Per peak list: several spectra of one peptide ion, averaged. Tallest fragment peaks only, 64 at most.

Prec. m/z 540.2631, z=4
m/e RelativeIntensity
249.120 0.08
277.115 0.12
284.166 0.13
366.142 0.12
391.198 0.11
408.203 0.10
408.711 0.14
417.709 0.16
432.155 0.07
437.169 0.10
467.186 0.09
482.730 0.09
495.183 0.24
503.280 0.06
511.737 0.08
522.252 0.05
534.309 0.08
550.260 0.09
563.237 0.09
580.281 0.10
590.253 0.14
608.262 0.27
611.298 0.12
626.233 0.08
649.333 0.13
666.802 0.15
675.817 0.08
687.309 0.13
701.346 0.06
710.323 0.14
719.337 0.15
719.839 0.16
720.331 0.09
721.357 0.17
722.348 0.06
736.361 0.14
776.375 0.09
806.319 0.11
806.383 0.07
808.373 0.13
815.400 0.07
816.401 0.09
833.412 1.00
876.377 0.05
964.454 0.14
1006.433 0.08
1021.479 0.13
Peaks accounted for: 249.120 int(FE-CO), 277.115 int(FE), 284.166 y2, 366.142 b3, 408.203 y7-H2O^2+, 437.169 int(PSDH), 467.186 a4, 482.730 y8^2+, 495.183 b4, 503.280 int(FELL), 534.309 y4, 550.260 int(PSDHL), 590.253 b5-H2O, 608.262 b5, 611.298 y11^2+, 649.333 y5, 666.802 y12-H2O^2+, 675.817 y12^2+, 687.309 int(PSDHLH), 710.323 y13-H2O^2+, 719.337 y13^2+, 719.839 y13^2+ M+1, 720.331 y13^2+ M+2, 721.357 b6, 736.361 y6, 808.373 b7, 815.400 y7-H2O, 816.401 y7-NH3, 833.412 y7, 964.454 y8, 1021.479 y9
Putative peptide: SMFELLSESLGMPSDHLHK
How sure: confident
Modifications: none | Theoretical neutral mass: 2157.0235 Da | Explained intensity: 77% | Bonds covered: 13 of 18 | Stretches of unproven order: S1-F3, S9-L10, H16-L17, H18-K19

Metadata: The origin of the sample is Zea mays. Fragmentation was done with CID.